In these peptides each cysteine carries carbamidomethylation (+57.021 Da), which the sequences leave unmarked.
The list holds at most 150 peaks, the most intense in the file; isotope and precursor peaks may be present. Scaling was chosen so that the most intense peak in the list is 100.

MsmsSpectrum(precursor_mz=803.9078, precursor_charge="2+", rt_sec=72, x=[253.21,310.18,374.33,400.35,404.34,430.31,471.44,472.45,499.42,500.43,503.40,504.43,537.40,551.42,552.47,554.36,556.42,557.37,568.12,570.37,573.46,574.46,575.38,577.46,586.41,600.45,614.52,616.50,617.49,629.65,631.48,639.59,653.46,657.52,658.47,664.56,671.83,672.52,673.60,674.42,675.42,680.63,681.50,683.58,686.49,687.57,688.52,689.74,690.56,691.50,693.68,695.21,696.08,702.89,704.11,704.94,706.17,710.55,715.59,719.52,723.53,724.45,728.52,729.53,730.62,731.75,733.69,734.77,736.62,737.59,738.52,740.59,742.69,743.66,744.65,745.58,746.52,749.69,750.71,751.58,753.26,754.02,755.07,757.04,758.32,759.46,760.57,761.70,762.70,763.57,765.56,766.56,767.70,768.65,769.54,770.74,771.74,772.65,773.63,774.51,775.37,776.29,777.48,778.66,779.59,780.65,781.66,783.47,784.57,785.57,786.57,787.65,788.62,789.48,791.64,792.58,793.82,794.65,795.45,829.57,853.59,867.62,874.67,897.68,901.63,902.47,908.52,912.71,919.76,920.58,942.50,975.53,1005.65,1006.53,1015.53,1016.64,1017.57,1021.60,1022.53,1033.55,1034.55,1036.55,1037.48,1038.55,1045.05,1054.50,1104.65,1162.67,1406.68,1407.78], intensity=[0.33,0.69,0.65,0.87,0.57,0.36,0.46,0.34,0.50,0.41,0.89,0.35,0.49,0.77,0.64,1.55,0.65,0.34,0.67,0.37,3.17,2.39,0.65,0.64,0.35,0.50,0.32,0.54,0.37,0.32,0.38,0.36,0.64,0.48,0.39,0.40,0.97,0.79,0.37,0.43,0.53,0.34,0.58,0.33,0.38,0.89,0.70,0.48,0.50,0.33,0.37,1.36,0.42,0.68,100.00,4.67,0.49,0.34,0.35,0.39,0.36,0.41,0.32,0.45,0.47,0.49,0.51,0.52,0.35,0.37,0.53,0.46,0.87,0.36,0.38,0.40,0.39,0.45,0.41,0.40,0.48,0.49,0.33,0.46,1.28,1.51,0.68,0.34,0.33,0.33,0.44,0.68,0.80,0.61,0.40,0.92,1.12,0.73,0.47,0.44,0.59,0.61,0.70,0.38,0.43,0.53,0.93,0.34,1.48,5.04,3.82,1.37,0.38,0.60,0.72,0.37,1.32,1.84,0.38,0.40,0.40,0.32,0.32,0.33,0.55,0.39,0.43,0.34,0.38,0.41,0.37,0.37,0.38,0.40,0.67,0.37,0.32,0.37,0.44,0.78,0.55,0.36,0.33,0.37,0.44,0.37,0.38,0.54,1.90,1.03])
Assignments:
- y12++, 704.11
Best candidate: TVPM[+15.9949]FNE[+14.0157]ALAELNK (prob. 0.30)
Neutral mass: 1605.801 Da

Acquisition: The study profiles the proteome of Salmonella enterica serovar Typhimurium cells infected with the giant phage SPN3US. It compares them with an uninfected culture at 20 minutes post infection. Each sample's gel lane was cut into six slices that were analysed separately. Proteolysis was carried out with trypsin. The spectra were recorded on LTQ Orbitrap Velos. Expect fragment mass errors of up to 0.5 m/z.